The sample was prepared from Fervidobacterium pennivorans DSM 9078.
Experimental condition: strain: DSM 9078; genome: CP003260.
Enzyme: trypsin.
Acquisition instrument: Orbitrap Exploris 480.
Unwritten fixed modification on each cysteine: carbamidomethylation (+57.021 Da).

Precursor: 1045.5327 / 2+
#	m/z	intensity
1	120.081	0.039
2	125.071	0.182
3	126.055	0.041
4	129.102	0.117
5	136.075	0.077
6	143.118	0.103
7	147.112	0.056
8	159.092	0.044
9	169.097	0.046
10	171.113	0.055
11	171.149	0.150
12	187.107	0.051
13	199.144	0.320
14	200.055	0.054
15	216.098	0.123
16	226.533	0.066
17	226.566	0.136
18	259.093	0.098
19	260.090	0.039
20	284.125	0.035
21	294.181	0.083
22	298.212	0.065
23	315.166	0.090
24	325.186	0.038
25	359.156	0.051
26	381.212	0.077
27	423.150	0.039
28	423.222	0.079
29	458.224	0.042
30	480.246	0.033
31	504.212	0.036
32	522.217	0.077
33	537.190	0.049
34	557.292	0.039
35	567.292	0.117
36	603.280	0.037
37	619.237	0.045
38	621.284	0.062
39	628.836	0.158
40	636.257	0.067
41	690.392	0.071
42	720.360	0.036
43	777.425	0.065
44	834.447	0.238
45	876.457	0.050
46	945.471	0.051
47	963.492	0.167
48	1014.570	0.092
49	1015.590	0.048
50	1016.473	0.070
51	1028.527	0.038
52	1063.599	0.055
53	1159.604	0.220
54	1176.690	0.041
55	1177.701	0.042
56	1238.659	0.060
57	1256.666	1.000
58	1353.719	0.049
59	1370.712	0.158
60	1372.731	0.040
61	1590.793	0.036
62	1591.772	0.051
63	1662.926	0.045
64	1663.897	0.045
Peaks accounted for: y1 = 147.112, y2 = 294.181, y3 = 381.212, y4 = 567.292, y6 = 777.425, y7 = 834.447, y8 = 963.492, y10 = 1159.604, y11 = 1256.666, y11(2+) = 628.836, y12 = 1370.712, y14 = 1590.793, b2 = 199.144, b3 = 298.212, b6 = 557.292, b7 = 720.360, y1-H2O = 129.102, y11-H2O = 1238.659, a2 = 171.149, int(VS-H2O) = 169.097, int(VS) = 187.107, int(EGP) = 284.125, int(VSDG) = 359.156, int(SDGY) = 423.150, int(PPVE) = 423.222, int(PPVEG) = 480.246, imm F = 120.081, imm Y = 136.075, imm W = 159.092
Likeliest peptide: VVVSDGYNPPVEGPIWSFK
ID confidence: 99%
Modifications: none
Calculated mass: 2089.0520 Da
Precursor mass error: -0.6 ppm
Cleavages seen: 14 of 18
Protein: Fibronectin type III domain-containing protein (Ferpe_0089, H9U9Q8)
Location: 503-521
Observed mass: 2089.051 Da
Residues whose order the peaks leave open: S4-D5, P10-V11, P14-I15